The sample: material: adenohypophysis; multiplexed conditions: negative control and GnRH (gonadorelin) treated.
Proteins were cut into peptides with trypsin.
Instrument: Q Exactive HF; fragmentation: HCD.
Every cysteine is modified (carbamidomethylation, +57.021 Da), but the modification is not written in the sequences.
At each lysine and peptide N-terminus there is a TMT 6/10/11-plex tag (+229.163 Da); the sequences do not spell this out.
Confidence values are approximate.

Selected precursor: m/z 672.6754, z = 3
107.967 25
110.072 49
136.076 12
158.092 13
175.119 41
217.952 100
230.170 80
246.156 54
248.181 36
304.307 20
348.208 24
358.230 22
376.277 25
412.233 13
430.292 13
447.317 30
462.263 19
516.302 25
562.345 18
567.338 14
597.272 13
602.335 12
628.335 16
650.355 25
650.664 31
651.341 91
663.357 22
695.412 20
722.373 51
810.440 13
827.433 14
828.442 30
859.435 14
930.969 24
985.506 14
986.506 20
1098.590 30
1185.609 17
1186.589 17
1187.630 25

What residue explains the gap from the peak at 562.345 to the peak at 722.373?
The observed gap, 160.028, agrees with the residue mass of cysteine (C) with carbamidomethylation, 160.031.

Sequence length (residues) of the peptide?
Residue count: 13.

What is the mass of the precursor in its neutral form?
Multiplying (m/z − 1.00728) by 3 gives a neutral mass of 2015.004 Da.

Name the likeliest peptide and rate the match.
SLHQVEM(ox)SHCDAK [secure, 99%]

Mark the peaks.
y(1) at 376.277; y(2) at 447.317; y(3) at 562.345; y(4) at 722.373; y(5) at 859.435; b(2) at 430.292; b(3) at 567.338; b(4) at 695.412; b(4)++ at 348.208; b(6)++ at 462.263; precursor-CH4SO+++ at 651.341; immonium H at 110.072; intact tag at 230.170